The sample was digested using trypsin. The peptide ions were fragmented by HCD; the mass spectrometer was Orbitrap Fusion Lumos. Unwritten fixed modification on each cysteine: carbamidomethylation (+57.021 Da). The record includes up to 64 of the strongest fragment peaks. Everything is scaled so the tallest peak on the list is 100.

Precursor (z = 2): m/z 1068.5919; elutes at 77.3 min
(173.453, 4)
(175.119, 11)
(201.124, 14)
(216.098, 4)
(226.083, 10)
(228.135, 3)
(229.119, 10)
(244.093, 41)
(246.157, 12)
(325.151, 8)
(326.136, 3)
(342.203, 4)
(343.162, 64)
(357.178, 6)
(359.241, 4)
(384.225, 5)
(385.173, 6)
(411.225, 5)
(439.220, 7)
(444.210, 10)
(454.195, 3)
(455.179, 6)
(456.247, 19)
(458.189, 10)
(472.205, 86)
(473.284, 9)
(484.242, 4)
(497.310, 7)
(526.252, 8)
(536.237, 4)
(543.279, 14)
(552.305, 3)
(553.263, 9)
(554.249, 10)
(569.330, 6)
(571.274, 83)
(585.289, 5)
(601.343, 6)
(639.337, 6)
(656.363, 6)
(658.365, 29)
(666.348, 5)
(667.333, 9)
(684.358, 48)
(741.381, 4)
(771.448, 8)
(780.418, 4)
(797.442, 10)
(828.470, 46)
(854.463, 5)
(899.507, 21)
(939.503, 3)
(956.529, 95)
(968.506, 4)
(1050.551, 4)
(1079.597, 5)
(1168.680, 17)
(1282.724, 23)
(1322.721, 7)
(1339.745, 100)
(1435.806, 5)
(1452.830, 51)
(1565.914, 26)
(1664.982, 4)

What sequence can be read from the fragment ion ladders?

At charge 2+, a precursor m/z of 1068.5919 gives a neutral mass of 2135.169 Da.

The y-ion series, read from the C-terminus, with a start of 19.018 (water plus a proton):
y1 175.119: +156.101 = R
y2 246.157: +71.038 = A
y3 359.241: +113.084 = L/I
y4 473.284: +114.043 = N
y5 601.343: +128.059 = Q
y6 658.365: +57.022 = G
y7 771.448: +113.083 = L/I
y8 828.470: +57.022 = G
y9 899.507: +71.037 = A
y10 956.529: +57.022 = G
y12 1168.680: +212.151 = a gap, perhaps L/I + V
y13 1282.724: +114.044 = N
y14 1339.745: +57.021 = G
y15 1452.830: +113.085 = L/I
y16 1565.914: +113.084 = L/I
y17 1664.982: +99.068 = V
Mass difference, last y ion to MH+: 471.19 = residues not identified by this step

We read the b series from the N-terminus, starting from a proton (1.007):
b2 229.119: +228.112 = a gap, perhaps D + L/I, or E + V, or M + P
b3 343.162: +114.043 = N
b4 472.205: +129.043 = E
b5 571.274: +99.069 = V
b6 684.358: +113.084 = L/I
b7 797.442: +113.084 = L/I
b8 854.463: +57.021 = G
b9 968.506: +114.043 = N

Combined: {228.112}NEVLLGN{212.151}GAGLGQNLAR. These steps give only the mass of each gap. Leu and Ile weigh the same, so both are written L.

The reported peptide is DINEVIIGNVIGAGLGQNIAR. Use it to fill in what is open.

228.112 Da is DI, whose residues add up to 228.111.
212.151 Da is VI, whose residues add up to 212.152.
Its calculated mass is 2135.170 Da, and the precursor gives 2135.169.

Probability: 0.99
Marked peaks:
y1 175.119
a2 201.124
internal NE-CO 216.098
internal NE-H2O 226.083
internal IN 228.135
b2 229.119
internal NE 244.093
y2 246.157
b3-H2O 325.151
b3-NH3 326.136
internal EVI 342.203
b3 343.162
internal INE 357.178
y3 359.241
internal IGNV 384.225
a4 444.210
b4-H2O 454.195
b4-NH3 455.179
internal INEV 456.247
b4 472.205
y4 473.284
a5 543.279
b5-H2O 553.263
b5-NH3 554.249
b5 571.274
y5 601.343
a6 656.363
y6 658.365
b6-H2O 666.348
b6-NH3 667.333
b6 684.358
y7 771.448
b7-NH3 780.418
b7 797.442
y8 828.470
b8 854.463
y9 899.507
y10-NH3 939.503
y10 956.529
b9 968.506
b10-NH3 1050.551
y12 1168.680
y13 1282.724
y14-NH3 1322.721
y14 1339.745
y15-NH3 1435.806
y15 1452.830
y16 1565.914
y17 1664.982